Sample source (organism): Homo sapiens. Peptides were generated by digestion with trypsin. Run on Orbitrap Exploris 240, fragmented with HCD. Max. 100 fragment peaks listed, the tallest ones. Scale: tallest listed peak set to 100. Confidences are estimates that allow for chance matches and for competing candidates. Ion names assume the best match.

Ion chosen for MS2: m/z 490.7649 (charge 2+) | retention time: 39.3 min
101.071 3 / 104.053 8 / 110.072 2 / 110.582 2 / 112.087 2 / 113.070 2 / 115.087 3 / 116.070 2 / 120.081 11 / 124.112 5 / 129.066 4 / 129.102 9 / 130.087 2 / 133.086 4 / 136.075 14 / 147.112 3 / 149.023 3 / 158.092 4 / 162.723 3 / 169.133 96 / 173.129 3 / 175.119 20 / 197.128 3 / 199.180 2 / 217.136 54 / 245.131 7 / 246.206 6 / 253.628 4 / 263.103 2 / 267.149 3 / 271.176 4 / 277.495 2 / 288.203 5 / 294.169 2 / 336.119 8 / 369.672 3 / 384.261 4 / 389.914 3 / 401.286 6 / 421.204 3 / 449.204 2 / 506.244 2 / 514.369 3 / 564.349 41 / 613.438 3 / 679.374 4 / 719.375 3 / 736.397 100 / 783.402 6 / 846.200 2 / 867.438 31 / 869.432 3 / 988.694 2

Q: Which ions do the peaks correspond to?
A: 175.12 is y1 +R, 288.20 is y2 +L, 401.29 is y3 +L, 564.35 is y4 +Y, 679.37 is y5 +D, 736.40 is y6 +G, 867.44 is y7 +M, 245.13 is b2 +LM, 158.09 is y1-NH3, 271.18 is y2-NH3, 384.26 is y3-NH3, 719.38 is y6-NH3, 217.14 is a2, 336.12 is internal GDY, 449.20 is internal GDYL, 104.05 is imm M, 112.09 is imm R-NH3, 136.08 is imm Y

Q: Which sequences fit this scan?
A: LMGDYLLR 0.99

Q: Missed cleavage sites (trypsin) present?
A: Missed sites: 0.